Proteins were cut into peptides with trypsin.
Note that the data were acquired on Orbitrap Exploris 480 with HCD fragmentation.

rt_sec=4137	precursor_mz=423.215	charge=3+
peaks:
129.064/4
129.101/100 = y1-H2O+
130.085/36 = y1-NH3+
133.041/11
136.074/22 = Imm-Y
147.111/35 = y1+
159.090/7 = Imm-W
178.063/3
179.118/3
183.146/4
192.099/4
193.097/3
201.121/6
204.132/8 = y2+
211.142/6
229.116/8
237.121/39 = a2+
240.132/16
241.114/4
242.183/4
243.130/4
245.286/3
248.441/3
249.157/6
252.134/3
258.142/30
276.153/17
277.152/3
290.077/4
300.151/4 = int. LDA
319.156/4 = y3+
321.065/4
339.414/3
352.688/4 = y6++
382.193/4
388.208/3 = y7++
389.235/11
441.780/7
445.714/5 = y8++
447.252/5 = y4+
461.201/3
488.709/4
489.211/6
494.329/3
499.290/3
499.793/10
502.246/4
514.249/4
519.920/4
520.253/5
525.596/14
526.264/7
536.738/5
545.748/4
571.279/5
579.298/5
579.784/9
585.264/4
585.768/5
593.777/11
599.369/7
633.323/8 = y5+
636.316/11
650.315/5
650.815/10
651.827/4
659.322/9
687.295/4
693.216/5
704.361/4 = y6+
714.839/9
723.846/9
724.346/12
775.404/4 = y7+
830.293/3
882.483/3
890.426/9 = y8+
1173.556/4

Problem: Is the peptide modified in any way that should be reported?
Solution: No reportable modification.

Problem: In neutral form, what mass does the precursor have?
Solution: The calculation (m/z − 1.00728) × 3 returns 1266.623 Da.

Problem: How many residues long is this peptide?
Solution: 11 residues.

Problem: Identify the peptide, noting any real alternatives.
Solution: TYLDAAWKDGK
Certainty: 99%